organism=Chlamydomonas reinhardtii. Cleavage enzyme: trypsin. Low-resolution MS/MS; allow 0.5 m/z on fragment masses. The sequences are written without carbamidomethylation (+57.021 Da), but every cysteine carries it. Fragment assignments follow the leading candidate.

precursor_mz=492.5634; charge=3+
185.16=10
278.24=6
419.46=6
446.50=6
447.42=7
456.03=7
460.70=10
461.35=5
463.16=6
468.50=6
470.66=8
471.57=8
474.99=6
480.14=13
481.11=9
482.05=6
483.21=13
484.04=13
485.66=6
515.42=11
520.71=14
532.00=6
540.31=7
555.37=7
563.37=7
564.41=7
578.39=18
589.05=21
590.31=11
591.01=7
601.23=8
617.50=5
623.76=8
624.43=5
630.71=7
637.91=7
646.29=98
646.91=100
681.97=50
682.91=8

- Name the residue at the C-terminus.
  K = lysine.

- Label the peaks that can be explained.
  185.16 → b2+
447.42 → b4+
480.14 → y8++
515.42 → y9++
589.05 → y10++
646.29 → y11++ or b6+
681.97 → y12++

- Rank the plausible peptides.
  LADFAQHSESNEK
Probability: 98%
Alternative assignments: none close

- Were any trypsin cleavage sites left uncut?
  None.

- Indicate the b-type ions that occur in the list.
  b2 and b4.

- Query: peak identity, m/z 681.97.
  It is y12++ at m/z 681.97: the last 12 residues (ADFAQHSESNEK), charge 2+.

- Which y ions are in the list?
  y8, y9, y10 and y12.